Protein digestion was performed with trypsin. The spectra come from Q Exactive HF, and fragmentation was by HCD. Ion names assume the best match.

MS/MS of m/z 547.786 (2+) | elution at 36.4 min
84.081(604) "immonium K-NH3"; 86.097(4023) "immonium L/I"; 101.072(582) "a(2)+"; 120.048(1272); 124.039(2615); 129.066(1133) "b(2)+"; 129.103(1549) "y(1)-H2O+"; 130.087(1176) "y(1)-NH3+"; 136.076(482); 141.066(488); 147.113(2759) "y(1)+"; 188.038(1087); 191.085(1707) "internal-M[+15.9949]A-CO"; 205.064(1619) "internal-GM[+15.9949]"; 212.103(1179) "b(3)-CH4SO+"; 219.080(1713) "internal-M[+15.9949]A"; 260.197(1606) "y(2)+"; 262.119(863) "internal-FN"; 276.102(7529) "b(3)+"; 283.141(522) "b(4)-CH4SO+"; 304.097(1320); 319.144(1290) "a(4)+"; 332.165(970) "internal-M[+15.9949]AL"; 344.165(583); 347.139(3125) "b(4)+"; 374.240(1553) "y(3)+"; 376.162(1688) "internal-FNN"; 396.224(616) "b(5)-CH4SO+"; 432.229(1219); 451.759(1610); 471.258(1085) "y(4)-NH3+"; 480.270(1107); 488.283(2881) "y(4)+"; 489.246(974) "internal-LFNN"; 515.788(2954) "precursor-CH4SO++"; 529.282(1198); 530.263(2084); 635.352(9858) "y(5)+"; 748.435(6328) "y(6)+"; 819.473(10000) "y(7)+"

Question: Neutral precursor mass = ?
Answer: Evaluating 2 × (m/z − 1.00728) gives 1093.557 Da.

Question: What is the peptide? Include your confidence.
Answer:
- AGM[+15.9949]ALFNNLK [0.99]

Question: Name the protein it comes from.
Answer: Cation or drug efflux system protein (slr0794, Q55935), residues 587 to 596.

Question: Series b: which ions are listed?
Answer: b2, b3 and b4.